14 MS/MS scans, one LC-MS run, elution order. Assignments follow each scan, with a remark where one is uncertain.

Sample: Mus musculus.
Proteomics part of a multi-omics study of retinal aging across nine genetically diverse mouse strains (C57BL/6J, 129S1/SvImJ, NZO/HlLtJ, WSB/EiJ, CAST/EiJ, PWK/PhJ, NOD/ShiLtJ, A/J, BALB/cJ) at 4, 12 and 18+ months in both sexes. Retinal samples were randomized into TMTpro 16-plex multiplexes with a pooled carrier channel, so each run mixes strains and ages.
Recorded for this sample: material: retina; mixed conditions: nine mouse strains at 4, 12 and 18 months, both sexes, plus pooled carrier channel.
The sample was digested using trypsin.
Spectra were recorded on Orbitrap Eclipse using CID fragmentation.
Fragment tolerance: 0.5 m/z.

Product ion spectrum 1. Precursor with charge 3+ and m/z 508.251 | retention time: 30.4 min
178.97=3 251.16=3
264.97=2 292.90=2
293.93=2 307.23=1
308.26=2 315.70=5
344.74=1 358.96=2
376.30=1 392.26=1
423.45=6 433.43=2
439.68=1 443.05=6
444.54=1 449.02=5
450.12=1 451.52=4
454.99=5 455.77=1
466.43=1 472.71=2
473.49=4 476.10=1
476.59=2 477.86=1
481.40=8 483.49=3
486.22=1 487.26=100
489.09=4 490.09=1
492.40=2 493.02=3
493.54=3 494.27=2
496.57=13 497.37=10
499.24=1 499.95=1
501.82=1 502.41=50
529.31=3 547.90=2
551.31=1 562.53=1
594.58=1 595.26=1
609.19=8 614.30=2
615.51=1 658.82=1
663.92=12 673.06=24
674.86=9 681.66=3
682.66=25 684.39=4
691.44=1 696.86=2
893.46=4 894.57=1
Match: (tmtpro)-SHTGERPFQC(cam)
Chance of being right: 95%
Bonds covered: 4 of 9
Ion assignments: y1 178.97; y7 893.46; b2 529.31; b3^2 315.70; b6^2 487.26; b9^2 673.06; b9-18^2 663.92; precursor-18^3 502.41; y7 isotope 894.57

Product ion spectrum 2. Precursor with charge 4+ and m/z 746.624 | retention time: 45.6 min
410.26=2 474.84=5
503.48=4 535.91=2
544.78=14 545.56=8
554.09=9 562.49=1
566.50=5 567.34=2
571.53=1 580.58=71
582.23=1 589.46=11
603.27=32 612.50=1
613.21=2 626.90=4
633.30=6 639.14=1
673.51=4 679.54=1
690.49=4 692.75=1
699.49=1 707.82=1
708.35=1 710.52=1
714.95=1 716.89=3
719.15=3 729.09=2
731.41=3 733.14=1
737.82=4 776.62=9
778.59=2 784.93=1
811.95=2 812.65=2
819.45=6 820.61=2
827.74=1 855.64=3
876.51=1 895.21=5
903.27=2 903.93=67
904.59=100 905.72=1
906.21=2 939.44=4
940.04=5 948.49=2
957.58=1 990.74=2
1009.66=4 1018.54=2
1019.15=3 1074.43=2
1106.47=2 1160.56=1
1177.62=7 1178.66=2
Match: (tmtpro)-QEAGEEGTAPSAN(deam)GDTK(tmtpro)VEEAQR
Chance of being right: 90%
Bonds covered: 8 of 22
Ion assignments: y6 731.41; y11^2 776.62; y13^2 855.64; y14^2 903.93; y14^3 603.27; y15^2 939.44; b3 633.30; b5 819.45; b6 948.49; b8^2 554.09; b9 1177.62; b9^2 589.46; b12^2 716.89; y17-18^2 1009.66; b8-18^2 544.78; b5 isotope 820.61; b9 isotope 1178.66

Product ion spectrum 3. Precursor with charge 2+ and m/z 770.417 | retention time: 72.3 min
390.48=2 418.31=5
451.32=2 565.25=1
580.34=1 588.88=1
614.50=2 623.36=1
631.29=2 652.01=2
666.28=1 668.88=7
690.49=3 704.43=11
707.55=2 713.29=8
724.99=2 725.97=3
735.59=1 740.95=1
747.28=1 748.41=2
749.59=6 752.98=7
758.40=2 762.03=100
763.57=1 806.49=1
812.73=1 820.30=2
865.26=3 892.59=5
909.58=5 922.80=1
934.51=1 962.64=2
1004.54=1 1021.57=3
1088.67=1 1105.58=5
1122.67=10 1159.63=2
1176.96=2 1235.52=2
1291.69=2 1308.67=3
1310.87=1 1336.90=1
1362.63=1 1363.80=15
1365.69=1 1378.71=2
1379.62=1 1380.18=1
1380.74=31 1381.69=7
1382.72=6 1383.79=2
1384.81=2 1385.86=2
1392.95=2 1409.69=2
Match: (tmtpro)-LTSFRPVAC(cam)AN
Chance of being right: 99%
Bonds covered: 5 of 10
Ion assignments: y6 631.29; y9 1021.57; y10 1122.67; b1 418.31; b5 909.58; b9^2 668.88; b10^2 704.43; b5-17 892.59; a1 390.48; a9 1308.67

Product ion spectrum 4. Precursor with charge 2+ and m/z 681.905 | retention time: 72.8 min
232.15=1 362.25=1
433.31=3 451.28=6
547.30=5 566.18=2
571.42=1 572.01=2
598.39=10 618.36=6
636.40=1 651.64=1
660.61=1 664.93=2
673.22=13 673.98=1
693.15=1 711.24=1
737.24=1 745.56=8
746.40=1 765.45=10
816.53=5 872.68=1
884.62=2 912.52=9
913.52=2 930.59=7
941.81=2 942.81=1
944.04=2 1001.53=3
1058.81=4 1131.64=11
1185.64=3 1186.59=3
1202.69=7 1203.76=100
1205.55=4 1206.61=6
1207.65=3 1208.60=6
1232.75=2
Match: (tmtpro)-GANAFFK(tmtpro)
Chance of being right: 99%
Bonds covered: 6 of 6
Ion assignments: y1 451.28; y2 598.39; y3 745.56; y4 816.53; y5 930.59; y6 1001.53; b1 362.25; b3 547.30; b4 618.36; b5 765.45; b6 912.52; precursor-18^2 673.22; y3 isotope 746.40

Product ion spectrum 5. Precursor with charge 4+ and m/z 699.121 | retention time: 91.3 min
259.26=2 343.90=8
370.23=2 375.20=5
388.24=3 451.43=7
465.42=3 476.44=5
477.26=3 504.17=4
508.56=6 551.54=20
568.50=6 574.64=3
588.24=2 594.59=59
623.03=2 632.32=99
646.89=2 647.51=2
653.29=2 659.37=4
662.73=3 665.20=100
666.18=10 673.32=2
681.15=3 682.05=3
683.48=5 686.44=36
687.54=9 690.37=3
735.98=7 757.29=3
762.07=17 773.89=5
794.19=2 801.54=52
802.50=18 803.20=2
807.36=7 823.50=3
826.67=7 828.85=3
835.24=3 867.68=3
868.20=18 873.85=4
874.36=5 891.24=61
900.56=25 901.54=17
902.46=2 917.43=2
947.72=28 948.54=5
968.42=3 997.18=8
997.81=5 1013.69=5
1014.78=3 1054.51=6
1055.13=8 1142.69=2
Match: (tmtpro)-GDPK(tmtpro)EEEEEELVDPLTTVR
Chance of being right: 99%
Bonds covered: 8 of 18
Ion assignments: y3 375.20; y4 476.44; y6 686.44; y6^2 343.90; y7 801.54; y8 900.56; y9 1013.69; y10 1142.69; b8^2 762.07; b9^2 826.67; b10^2 891.24; b11^2 947.72; b12^2 997.18; y6 isotope 687.54; y7 isotope 802.50; y8 isotope 901.54; y9 isotope 1014.78

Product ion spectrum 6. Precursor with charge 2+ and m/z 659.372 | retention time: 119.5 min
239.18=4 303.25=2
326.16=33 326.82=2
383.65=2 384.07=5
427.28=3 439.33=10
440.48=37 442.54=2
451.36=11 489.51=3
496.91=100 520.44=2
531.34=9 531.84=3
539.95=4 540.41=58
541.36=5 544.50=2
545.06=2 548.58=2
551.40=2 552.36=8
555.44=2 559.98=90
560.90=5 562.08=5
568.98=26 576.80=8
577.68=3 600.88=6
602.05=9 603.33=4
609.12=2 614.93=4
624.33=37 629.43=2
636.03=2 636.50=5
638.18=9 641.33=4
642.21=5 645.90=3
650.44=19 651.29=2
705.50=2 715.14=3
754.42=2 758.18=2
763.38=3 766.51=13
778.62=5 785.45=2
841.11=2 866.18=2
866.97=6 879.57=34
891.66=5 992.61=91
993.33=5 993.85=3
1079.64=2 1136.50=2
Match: (tmtpro)-AINYLISGY
Chance of being right: 99%
Bonds covered: 6 of 8
Ion assignments: y2 239.18; y3 326.16; y4 439.33; y5 552.36; b2 489.51; b3 603.33; b4 766.51; b5 879.57; b6 992.61; b7 1079.64; precursor-18^2 650.44

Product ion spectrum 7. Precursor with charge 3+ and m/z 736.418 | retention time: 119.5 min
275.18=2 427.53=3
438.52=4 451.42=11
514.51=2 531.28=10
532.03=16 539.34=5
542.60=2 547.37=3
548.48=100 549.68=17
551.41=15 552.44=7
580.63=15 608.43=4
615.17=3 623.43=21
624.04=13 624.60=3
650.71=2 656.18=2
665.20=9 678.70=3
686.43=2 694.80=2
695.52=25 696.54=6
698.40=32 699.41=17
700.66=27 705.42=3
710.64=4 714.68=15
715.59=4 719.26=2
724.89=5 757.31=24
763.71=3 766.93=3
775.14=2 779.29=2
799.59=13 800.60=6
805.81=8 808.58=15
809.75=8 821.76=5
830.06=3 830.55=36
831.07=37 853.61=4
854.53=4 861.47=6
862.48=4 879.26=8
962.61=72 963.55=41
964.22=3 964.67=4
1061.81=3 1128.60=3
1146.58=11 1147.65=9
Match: (tmtpro)-SFPYYPSPGVLFPK(tmtpro)
Chance of being right: 99%
Bonds covered: 8 of 13
Ion assignments: y1 451.42; y2 548.48; y3 695.52; y4 808.58; y7 1061.81; y7^2 531.28; y9^2 623.43; b2 539.34; b4 799.59; b5 962.61; b7 1146.58; b10^2 700.66; b11^2 757.31; b12^2 830.55; b13^2 879.26; a3 608.43; y2 isotope 549.68; y3 isotope 696.54; b4 isotope 800.60; y4 isotope 809.75; b5 isotope 963.55; b7 isotope 1147.65

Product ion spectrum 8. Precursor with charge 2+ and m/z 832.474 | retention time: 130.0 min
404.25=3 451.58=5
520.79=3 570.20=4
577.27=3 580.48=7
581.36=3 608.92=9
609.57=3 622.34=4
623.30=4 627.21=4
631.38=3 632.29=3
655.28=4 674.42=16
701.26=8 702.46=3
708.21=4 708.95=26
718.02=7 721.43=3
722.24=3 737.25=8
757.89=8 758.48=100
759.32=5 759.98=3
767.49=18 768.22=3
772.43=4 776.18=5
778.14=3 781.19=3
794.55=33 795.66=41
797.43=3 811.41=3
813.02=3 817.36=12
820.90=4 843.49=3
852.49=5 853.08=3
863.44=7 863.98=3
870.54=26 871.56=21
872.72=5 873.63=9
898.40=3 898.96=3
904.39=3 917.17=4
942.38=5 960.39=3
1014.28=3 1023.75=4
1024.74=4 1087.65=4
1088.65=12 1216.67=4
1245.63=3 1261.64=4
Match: (tmtpro)-VQVYPPVGAMSVL
Chance of being right: 30%
Ion assignments: y6 577.27; y9 870.54; b1 404.25; b3 631.38; b4 794.55; b7 1087.65; y9-18 852.49; b5-18 873.63; a5 863.44

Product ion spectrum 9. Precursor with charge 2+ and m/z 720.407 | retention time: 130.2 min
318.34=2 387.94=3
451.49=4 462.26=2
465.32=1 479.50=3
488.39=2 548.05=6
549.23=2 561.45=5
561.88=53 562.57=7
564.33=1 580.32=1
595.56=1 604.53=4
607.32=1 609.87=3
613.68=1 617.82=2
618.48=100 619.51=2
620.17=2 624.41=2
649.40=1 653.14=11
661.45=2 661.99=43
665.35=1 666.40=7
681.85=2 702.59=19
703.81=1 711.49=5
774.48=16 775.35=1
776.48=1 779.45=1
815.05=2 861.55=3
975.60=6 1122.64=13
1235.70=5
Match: (tmtpro)-GGELISNFISV
Chance of being right: 99%
Bonds covered: 6 of 10
Ion assignments: y3 318.34; y4 465.32; y6 666.40; b4 661.45; b5 774.48; b6 861.55; b7 975.60; b8 1122.64; b9 1235.70; y5-18 561.45; precursor-18^2 711.49; b5 isotope 775.35

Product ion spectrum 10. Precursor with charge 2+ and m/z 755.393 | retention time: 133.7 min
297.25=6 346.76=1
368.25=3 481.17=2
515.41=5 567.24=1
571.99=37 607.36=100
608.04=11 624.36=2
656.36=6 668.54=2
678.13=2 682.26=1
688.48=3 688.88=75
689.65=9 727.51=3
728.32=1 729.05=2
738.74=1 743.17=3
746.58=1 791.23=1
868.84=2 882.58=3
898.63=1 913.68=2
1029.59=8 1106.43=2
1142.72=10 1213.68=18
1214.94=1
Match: (tmtpro)-VTYVDFLAYD
Chance of being right: 90%
Bonds covered: 5 of 9
Ion assignments: y2 297.25; y3 368.25; y4 481.17; y6 743.17; b5 882.58; b6 1029.59; b7 1142.72; b8 1213.68

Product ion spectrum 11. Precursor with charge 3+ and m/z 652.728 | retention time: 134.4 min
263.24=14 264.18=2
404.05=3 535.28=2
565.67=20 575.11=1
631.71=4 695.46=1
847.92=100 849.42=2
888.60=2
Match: (tmtpro)-LLEIDPYLK(tmtpro)PF
Chance of being right: 80%
Ion assignments: y2 263.24; y3 695.46; b5 888.60; b8^2 631.71; b9^2 847.92; b7-18^2 or b9^3 565.67

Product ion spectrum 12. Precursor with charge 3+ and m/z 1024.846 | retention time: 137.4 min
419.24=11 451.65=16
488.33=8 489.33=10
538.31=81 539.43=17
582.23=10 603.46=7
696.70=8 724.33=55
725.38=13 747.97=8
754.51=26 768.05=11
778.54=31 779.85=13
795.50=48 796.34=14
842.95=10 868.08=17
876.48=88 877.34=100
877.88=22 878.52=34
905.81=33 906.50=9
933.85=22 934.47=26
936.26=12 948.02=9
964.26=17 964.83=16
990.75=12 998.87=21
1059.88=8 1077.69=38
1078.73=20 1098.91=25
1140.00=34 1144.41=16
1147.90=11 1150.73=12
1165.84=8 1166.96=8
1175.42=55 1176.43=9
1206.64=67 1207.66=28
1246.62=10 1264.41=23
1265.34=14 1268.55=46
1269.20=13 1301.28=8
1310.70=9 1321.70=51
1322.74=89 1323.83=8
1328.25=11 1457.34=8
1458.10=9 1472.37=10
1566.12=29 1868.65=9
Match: (tmtpro)-NYPVVSIEDPFDQD(-h2o)DWAAWSK(tmtpro)
Chance of being right: 50%
Close rivals: (tmtpro)-NYPVVSIEDPFDQDD(-h2o)WAAWSK(tmtpro) [30%]
Ion assignments for the first candidate: y2 538.31; y3 724.33; y4 795.50; y8 1264.41; y9^2 696.70; y10^2 754.51; y12^2 876.48; y13^2 933.85; y14^2 998.87; y16^2 1098.91; y17^2 1147.90; b1 419.24; b2 582.23; b4 778.54; b5 877.34; b7 1077.69; b8 1206.64; b9 1321.70; b17^2 1140.00; b18^2 1175.42; b19^2 1268.55; y7-17 1150.73; y2 isotope 539.43; y3 isotope 725.38; y4 isotope 796.34; b7 isotope 1078.73; b8 isotope 1207.66; y8 isotope 1265.34

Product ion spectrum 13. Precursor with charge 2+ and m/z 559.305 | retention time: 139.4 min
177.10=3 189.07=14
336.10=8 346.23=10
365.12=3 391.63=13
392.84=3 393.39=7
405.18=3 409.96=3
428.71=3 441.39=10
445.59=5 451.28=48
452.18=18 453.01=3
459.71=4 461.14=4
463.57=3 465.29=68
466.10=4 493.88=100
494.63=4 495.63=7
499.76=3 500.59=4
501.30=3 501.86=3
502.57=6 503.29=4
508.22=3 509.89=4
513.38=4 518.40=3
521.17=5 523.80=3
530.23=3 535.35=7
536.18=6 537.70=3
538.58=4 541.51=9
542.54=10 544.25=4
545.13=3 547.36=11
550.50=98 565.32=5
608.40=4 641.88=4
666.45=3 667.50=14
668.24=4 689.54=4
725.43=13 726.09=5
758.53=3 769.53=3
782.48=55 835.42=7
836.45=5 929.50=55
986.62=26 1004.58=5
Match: (tmtpro)-FLC(cam)GFGL
Chance of being right: 99%
Bonds covered: 6 of 6
Ion assignments: y2 189.07; y3 336.10; y6 666.45; b2 565.32; b3 725.43; b4 782.48; b5 929.50; b6 986.62; b2-18 547.36; precursor-18^2 550.50

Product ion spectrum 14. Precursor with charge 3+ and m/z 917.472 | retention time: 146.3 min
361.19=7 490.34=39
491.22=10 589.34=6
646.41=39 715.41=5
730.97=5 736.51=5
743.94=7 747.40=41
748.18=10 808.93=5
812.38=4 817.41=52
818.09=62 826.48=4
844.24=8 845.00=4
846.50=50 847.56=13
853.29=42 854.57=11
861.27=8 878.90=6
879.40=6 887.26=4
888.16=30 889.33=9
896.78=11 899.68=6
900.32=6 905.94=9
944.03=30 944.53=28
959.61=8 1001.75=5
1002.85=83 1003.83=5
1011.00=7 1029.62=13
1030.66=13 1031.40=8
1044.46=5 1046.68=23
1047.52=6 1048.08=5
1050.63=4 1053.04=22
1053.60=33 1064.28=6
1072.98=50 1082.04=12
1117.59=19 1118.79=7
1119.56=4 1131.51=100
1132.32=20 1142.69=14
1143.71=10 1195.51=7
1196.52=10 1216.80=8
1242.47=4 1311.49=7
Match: (tmtpro)-QAAD(-h2o)MILLDDNFASIVTGVEEGR
Chance of being right: 65%
Close rivals: (tmtpro)-QAADMILLD(-h2o)DNFASIVTGVEEGR [5%]; (tmtpro)-QAADMILLDD(-h2o)NFASIVTGVEEGR [5%]
Ion assignments for the first candidate: y3 361.19; y4 490.34; y5 589.34; y6 646.41; y7 747.40; y8 846.50; y9 959.61; y10 1046.68; y11 1117.59; y16^2 861.27; b7 1029.62; b8 1142.69; b11^2 743.94; b12^2 817.41; b13^2 853.29; b14^2 896.78; b16^2 1002.85; b17^2 1053.04; b18^2 1082.04; b19^2 1131.51; b15-18^2 944.03; y4 isotope 491.22; y8 isotope 847.56; y10 isotope 1047.52; y11 isotope 1118.79; b8 isotope 1143.71